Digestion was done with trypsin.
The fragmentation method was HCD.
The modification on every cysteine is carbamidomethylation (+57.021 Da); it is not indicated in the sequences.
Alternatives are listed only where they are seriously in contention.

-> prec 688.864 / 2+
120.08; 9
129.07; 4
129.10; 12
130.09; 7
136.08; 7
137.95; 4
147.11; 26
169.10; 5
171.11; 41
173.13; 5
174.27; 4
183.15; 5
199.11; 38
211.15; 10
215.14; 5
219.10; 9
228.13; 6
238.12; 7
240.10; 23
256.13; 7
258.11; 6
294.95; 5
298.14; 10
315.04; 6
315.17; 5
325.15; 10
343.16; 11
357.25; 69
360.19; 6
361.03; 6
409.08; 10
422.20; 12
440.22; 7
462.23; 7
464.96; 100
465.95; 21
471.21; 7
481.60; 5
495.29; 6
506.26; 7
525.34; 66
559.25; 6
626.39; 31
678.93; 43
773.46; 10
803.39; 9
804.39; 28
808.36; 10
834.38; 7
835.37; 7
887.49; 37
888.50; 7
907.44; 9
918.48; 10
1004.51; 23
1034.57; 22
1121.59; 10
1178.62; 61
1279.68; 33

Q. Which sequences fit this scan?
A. PTGSFNFTPAPLK
Match probability: 0.99

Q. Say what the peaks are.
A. 120.08 (imm F), 129.10 (y1-18), 130.09 (y1-17), 147.11 (y1), 169.10 (internal PA), 171.11 (a2), 183.15 (internal PL-28), 199.11 (b2), 211.15 (internal PL), 228.13 (a3), 238.12 (b3-18), 256.13 (b3), 315.17 (a4), 325.15 (b4-18), 343.16 (b4), 357.25 (y3), 525.34 (y5), 626.39 (y6), 773.46 (y7), 834.38 (b8-18), 835.37 (b8-17), 887.49 (y8), 1034.57 (y9), 1121.59 (y10), 1178.62 (y11), 1279.68 (y12)

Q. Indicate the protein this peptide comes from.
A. CNK3/IPCEF1 fusion protein (CNK3/IPCEF1, G9CGD6), residues 293 to 305 (other genes whose proteins hold it: 1).

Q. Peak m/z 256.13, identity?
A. The peak at m/z 256.13 comes from b3, that is, the first 3 residues (PTG), charge 1+.

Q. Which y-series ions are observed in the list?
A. y1, y3, y5, y6, y7, y8, y9, y10, y11 and y12.

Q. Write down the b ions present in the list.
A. b2, b3 and b4.